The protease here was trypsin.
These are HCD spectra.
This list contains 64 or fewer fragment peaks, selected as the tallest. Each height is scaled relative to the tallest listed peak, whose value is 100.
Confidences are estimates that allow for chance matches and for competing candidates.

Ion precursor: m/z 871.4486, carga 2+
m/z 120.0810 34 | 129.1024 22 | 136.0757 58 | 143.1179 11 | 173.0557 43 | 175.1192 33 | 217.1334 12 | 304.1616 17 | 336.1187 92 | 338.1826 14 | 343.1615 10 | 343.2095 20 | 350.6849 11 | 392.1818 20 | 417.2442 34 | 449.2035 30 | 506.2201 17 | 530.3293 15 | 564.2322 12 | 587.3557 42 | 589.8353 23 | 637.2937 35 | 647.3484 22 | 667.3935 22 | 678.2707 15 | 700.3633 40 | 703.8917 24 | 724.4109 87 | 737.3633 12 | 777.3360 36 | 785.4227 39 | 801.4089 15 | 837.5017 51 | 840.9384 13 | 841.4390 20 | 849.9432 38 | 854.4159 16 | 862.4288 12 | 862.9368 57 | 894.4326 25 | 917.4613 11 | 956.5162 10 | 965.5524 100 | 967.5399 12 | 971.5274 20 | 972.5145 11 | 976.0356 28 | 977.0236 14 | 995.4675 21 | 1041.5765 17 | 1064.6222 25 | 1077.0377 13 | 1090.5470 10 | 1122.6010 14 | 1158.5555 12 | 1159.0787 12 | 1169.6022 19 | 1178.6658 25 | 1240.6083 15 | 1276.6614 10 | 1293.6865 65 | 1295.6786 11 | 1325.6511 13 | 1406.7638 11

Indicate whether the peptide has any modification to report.
Yes, it bears carbamylation on the N-terminus.

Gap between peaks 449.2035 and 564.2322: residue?
Spacing 115.0287 -> aspartate (D), residue mass 115.0269.

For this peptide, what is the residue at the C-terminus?
That is arginine (R).

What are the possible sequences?
(+43.01)-EYLDNVQLGHILER
Estimated confidence: high, 99%

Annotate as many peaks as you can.
136.0757  imm. Y
173.0557  b1
175.1192  y1
304.1616  y2
336.1187  b2
343.1615  int. LDN
392.1818  int. YLD
417.2442  y3
449.2035  b3
530.3293  y4
564.2322  b4
589.8353  y10²⁺
647.3484  y11²⁺
667.3935  y5
678.2707  b5
703.8917  y12²⁺
724.4109  y6
777.3360  b6
785.4227  y13²⁺
837.5017  y7
862.9368  parent-NH3²⁺
965.5524  y8
1064.6222  y9
1178.6658  y10
1276.6614  y11-NH3
1293.6865  y11
1325.6511  b11
1406.7638  y12

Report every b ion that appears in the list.
b1, b2, b3, b4, b5, b6 and b11.